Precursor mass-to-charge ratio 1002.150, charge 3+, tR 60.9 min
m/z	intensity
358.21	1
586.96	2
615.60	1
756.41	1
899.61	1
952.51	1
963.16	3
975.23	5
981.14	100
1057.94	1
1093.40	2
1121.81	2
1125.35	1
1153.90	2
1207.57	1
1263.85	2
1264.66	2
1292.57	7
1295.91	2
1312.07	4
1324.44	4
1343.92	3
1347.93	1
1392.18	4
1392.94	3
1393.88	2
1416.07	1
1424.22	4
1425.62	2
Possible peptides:
1) [TMT6plex]-QGPSGSSGERGPP[Oxidation]GPM[Oxidation]GPP[Oxidation]GLAGPPGESGR (prob. 15%)
2) [TMT6plex]-QGPSGSSGERGPP[Oxidation]GP[Oxidation]MGPP[Oxidation]GLAGPPGESGR (prob. 5%)
3) [TMT6plex]-QGPSGSSGERGP[Oxidation]P[Oxidation]GPMGPP[Oxidation]GLAGPPGESGR (prob. 5%)
Same sequence; the site is what is uncertain.
Precursor neutral mass: 3003.428 Da
Peak assignments (first sequence): 756.41 (y8+); 1295.91 (y28++); 1324.44 (y29++ +G); 358.21 (b1+ +[TMT6plex]-Q); 586.96 (b10++); 1343.92 (b27++)

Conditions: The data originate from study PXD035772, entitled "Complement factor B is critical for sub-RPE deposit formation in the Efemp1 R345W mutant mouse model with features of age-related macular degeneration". Organism of origin: Mus musculus. Whole eyes minus lens; reduction, alkylation, ethanol-chloroform precipitation, trypsin digestion, TMT11 labelling, pooled, high-pH reversed-phase fractionation into 12 fractions, SPS-MS3 on Orbitrap Fusion Lumos. The digesting enzyme was trypsin. The mass spectrometer used was Orbitrap Fusion Lumos, with CID as the fragmentation method. Expect fragment mass errors of up to 0.5 m/z.